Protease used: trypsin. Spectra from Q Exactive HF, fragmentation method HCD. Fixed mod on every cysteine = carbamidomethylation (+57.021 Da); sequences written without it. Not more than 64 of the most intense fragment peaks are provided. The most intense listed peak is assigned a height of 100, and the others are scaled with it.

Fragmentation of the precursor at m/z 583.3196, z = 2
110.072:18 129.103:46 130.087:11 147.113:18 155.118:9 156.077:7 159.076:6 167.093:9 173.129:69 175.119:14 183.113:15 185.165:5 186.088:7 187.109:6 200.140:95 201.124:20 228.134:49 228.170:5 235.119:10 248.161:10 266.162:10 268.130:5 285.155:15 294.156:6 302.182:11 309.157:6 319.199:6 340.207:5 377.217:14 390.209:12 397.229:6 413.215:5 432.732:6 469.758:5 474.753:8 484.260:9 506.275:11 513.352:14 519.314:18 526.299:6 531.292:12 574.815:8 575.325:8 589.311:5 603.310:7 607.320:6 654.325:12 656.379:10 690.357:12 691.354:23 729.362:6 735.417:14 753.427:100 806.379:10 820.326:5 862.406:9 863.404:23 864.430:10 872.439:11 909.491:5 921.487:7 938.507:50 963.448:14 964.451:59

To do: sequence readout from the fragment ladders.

Charge 2+ and m/z 583.3196 put the neutral mass of the precursor at 1164.625 Da.

The y ions, taken from the C-terminus, build up from water plus a proton (19.018):
y1 147.113: +128.095 = K
y2 248.161: +101.048 = T
y3 319.199: +71.038 = A
y5 519.314: +200.115 = perhaps L/I + S, or T + V (order unknown)
y6 656.379: +137.065 = H
y7 753.427: +97.048 = P
y9 938.507: +185.080 = perhaps A + N, or G + Q (order unknown)
Whole peptide (MH+) minus the last y ion: 227.12 = perhaps A + R, or L/I + N, or Q + V (order unknown)

Stepping through the b ions from the N-terminus, beginning from a proton (1.007):
b2 228.134: +227.127 = perhaps A + R, or L/I + N, or Q + V (order unknown)
b3 285.155: +57.021 = G
b4 413.215: +128.060 = Q

What the steps support is [227.127]GQPH[200.115]ATK; they leave the rest open.

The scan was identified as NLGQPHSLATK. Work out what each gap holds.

227.127 Da is NL, whose residues add up to 227.127.
200.115 Da is SL, whose residues add up to 200.116.
Whole peptide: calculated 1164.625 Da, measured 1164.625.

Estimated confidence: 99%
Fragment assignments:
- y1, 147.113
- y2, 248.161
- y3, 319.199
- y5, 519.314
- y6, 656.379
- y7, 753.427
- y7++, 377.217
- y9, 938.507
- y9++, 469.758
- y10++, 526.299
- b2, 228.134
- b3, 285.155
- b4, 413.215
- y1-H2O, 129.103
- y1-NH3, 130.087
- y7-H2O, 735.417
- y8-NH3++, 432.732
- y9-NH3, 921.487
- b3-NH3, 268.130
- a2, 200.140
- internal-SL-CO, 173.129
- internal-SL-H2O, 183.113
- internal-GQ, 186.088
- internal-SL, 201.124
- internal-PH, 235.119
- internal-PHSLA, 506.275
- internal-PHSLAT, 607.320
- Imm-H, 110.072